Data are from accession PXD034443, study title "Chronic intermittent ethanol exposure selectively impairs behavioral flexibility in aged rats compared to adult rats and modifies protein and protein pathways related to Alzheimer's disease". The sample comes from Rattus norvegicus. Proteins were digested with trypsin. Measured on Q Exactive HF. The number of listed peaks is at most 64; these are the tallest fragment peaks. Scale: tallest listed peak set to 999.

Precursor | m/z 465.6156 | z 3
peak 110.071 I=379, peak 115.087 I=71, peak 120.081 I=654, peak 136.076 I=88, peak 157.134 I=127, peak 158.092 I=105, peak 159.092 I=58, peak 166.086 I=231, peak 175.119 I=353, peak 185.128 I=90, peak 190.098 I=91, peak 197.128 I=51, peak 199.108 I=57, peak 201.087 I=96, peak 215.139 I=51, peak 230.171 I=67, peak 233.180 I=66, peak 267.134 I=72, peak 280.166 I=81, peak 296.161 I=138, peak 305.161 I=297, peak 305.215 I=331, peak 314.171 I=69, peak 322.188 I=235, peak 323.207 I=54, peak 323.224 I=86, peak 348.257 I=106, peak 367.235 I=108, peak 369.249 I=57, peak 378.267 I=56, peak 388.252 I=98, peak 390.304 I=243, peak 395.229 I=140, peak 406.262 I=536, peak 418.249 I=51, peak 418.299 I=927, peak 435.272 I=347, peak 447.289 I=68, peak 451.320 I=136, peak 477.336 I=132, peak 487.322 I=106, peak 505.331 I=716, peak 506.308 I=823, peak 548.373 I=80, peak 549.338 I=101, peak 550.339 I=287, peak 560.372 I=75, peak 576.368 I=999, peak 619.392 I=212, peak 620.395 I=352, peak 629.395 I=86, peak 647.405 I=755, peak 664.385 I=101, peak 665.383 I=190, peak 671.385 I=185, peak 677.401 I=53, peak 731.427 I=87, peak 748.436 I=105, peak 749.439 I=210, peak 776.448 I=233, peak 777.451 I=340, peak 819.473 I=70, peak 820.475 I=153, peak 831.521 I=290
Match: (+304.21)-TVAAELAIFR
ID confidence: 99%
PTMs: a TMTpro tag on the N-terminus
Cleavages seen: 9 of 9
Source protein: Activating signal cointegrator 1 complex subunit 3 (Ascc3, F1LPQ2)
Species: Rattus norvegicus
Measured neutral mass: 1393.825 Da
Residues the ladder does not order: none
Labelled peaks: 120.08 immonium F | 157.13 int LA-28 | 158.09 y1-17 | 175.12 y1 | 185.13 int LA | 201.09 int AE | 296.16 int AEL-18 | 305.16 y2-17 | 305.22 tag ion | 314.17 int AEL | 322.19 y2 | 378.27 a1 | 406.26 b1 | 418.25 y3-17 | 435.27 y3 | 477.34 a2 | 487.32 b2-18 | 505.33 b2 | 506.31 y4 | 548.37 a3 | 576.37 b3 | 619.39 y5 | 629.40 b4-18 | 647.41 b4 | 748.44 y6 | 776.45 b5 | 819.47 y7